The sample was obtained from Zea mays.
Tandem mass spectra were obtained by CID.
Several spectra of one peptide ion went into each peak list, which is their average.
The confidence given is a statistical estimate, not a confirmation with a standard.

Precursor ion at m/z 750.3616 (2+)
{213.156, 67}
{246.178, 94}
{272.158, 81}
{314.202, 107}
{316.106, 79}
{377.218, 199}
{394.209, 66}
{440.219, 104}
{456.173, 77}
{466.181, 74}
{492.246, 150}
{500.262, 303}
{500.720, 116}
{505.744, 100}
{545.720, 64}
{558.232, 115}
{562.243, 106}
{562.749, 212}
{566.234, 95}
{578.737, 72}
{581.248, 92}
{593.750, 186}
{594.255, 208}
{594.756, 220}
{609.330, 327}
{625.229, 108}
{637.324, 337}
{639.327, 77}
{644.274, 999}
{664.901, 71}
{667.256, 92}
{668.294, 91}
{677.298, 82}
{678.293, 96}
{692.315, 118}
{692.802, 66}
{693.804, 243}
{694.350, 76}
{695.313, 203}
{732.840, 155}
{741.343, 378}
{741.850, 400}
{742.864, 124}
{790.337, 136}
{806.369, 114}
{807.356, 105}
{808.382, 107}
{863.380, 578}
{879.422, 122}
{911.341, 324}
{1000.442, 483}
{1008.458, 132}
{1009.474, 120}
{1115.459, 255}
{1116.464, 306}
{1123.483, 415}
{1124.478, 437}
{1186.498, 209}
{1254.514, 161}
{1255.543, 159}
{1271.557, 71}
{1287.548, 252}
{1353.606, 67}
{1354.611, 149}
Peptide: LVTADHGNAEDMVK
Match probability: 0.99
Mods: none
Molecular formula: C62H102N18O23S
Calculated mass: 1498.7086 Da
Protein's organism: Zea mays
Peak labels:
| m/z | ion |
|---|---|
| 246.178 | y2+ |
| 377.218 | y3+ |
| 492.246 | y4+ |
| 692.315 | y6+ |
| 806.369 | y7+ |
| 863.380 | y8+ |
| 1000.442 | y9+ |
| 500.720 | y9++ |
| 1115.459 | y10+ |
| 558.232 | y10++ |
| 1186.498 | y11+ |
| 593.750 | y11++ |
| 1287.548 | y12+ |
| 644.274 | y12++ |
| 693.804 | y13++ |
| 213.156 | b2+ |
| 314.202 | b3+ |
| 500.262 | b5+ |
| 637.324 | b6+ |
| 694.350 | b7+ |
| 808.382 | b8+ |
| 879.422 | b9+ |
| 440.219 | b9++ |
| 1008.458 | b10+ |
| 1123.483 | b11+ |
| 562.243 | b11++ |
| 1254.514 | b12+ |
| 1353.606 | b13+ |
| 677.298 | b13++ |
| 668.294 | b13-H2O++ |
| 609.330 | a6+ |
| 741.343 | p-H2O++ |
| 741.850 | p-NH3++ |
| 272.158 | VTA internal |
| 316.106 | AED internal |
| 594.255 | y11++ isotope |
| 594.756 | y11++ 2nd isotope |
| 1009.474 | b10+ isotope |
| 1116.464 | y10+ isotope |
| 1124.478 | b11+ isotope |